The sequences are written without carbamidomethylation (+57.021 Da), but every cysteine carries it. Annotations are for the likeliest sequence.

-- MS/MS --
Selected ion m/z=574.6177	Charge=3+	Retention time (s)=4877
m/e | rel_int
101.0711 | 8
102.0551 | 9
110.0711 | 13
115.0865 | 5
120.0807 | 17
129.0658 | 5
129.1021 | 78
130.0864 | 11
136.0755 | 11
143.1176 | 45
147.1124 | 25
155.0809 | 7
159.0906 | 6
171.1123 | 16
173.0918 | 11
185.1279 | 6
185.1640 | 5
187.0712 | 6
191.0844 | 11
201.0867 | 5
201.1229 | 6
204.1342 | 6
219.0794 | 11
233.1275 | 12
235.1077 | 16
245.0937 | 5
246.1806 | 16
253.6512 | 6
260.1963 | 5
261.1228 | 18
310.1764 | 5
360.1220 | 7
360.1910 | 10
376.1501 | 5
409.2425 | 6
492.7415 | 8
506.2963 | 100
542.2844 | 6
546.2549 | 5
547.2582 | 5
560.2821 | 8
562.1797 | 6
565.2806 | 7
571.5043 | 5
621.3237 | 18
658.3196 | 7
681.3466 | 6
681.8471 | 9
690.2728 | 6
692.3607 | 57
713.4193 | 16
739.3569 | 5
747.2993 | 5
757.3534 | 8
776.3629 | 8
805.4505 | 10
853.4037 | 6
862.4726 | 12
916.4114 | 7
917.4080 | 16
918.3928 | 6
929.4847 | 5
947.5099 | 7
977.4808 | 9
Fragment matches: {"y4+": 506.2963, "y1-H2O+": 129.1021, "y6+": 692.3607, "a2+": 143.1176, "y1+": 147.1124, "y5+": 621.3237, "int PY": 261.1228, "b2+": 171.1123, "y2+": 246.1806, "b9+": 917.4080, "int PY-CO": 233.1275, "y8+": 862.4726, "immonium Y": 136.0755, "y1-NH3+": 130.0864, "y7+": 805.4505, "int PYV": 360.1910, "y9+": 977.4808, "y14++": 776.3629, "int PM[+15.9949]D": 360.1220, "b6+": 658.3196, "y3+": 409.2425, "int LA": 185.1279, "y4++": 253.6512, "int PM[+15.9949]DSN[+0.9840]": 562.1797, "b9-CH4SO+": 853.4037, "int AD": 187.0712, "int DPY": 376.1501, "int PM[+15.9949]": 245.0937}
Top candidate: GLKPM[+15.9949]DSN[+0.9840]GLADPYVK
Confidence in the match: 0.75
Not ruled out: GLKP[+15.9949]MDSN[+0.9840]GLADPYVK [0.25]
The site of the modification is ambiguous.
Source protein: Rabphilin-3A (RPH3A, Q9Y2J0)

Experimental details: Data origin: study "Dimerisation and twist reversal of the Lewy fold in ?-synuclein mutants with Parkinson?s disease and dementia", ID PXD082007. The biological source of the sample is Homo sapiens. Sample details: material: brain; extract: sarkosyl-insoluble fraction; method: label-free LC-MS/MS, Q Exactive Plus. Proteins were digested with trypsin. Fragmentation = HCD.